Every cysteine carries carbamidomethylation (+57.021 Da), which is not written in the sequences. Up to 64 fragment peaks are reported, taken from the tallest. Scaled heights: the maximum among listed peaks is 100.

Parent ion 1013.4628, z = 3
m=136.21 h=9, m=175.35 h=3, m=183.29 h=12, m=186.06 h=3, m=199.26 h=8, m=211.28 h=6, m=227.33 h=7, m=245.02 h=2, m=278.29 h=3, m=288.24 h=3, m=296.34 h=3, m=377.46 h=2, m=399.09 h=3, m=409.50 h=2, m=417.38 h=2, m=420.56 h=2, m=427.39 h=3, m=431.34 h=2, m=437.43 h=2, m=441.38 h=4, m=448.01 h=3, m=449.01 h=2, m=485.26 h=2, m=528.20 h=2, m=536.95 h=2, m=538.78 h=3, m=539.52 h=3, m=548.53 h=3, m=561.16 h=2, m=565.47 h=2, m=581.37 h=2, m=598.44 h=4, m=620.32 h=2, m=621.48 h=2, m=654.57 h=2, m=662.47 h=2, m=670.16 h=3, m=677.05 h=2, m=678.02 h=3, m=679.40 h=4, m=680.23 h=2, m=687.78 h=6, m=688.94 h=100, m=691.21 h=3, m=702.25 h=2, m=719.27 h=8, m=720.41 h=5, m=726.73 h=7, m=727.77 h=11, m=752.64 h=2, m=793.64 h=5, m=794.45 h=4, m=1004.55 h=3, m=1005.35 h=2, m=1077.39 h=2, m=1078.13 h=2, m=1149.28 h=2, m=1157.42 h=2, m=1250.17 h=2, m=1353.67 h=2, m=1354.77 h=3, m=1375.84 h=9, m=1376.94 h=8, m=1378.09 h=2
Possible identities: {"LLNQEEGEYYNVPIPEGDEEGNMELR via the M+1 peak": "65%", "LLNQEEGEYYNVPIPEGDEEGN[Deamidated]MELR": "10%"}
Neutral mass: 3037.367 Da (M+1 peak)
Assignments, taking the likeliest candidate:
immonium Y 136.21
y1 175.35
a2 199.26
b2 227.33
y2 288.24
y4 548.53
b5 598.44
y5 662.47
y6 719.27
b6 727.77
y14++ 793.64
y12 or b24++ 1375.84

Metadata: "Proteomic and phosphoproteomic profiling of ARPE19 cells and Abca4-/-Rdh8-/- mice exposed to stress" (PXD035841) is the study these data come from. Organisms in this study: Homo sapiens and Mus musculus. Sample details: genotype: Abca4-/-Rdh8-/- double knockout; material: retina. Digestion: trypsin. Instrument used: Orbitrap Fusion Lumos. Fragmentation used: HCD. MS2 resolution: low (0.5 m/z tolerance).